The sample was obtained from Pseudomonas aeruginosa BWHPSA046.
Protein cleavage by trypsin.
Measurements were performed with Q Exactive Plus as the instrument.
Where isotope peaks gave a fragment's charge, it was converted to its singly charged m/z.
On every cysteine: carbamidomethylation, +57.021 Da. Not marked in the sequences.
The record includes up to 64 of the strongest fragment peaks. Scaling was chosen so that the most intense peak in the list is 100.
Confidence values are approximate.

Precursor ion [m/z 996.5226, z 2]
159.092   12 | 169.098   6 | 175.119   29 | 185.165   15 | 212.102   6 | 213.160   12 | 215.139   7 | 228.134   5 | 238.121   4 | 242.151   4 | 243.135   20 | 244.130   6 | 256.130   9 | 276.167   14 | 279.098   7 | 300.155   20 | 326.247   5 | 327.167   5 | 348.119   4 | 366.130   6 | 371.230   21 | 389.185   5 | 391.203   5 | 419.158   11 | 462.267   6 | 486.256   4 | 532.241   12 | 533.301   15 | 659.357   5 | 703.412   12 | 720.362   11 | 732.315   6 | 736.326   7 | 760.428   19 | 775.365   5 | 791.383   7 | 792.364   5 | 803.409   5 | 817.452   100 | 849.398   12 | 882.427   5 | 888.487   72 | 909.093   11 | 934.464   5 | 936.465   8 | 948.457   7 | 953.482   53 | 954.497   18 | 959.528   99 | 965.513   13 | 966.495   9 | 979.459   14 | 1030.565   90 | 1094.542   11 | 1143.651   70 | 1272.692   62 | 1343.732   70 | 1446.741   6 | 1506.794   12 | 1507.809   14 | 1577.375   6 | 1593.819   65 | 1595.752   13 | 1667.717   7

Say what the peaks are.
175.119 = y1, 462.267 = y4, 533.301 = y5, 703.412 = y7, 760.428 = y8, 817.452 = y9, 888.487 = y10, 959.528 = y11, 1030.565 = y12, 1143.651 = y13, 1272.692 = y14, 1343.732 = y15, 1506.794 = y16, 1593.819 = y17, 243.135 = b2, 300.155 = b3, 486.256 = b5, 720.362 = b7, 849.398 = b8, 215.139 = a2, 228.134 = internal GGI, 242.151 = internal GIA, 244.130 = internal GVS, 1507.809 = y16 isotope

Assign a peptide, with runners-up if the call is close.
LEGVSYAEIAAAGGGIASTVR
Estimated confidence: 99%

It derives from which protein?
Imidazolonepropionase (hutI, Q9HU91), residues 83 to 103.

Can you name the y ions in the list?
y1, y4, y5, y7, y8, y9, y10, y11, y12, y13, y14, y15, y16 and y17.

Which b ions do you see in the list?
b2, b3, b5, b7 and b8.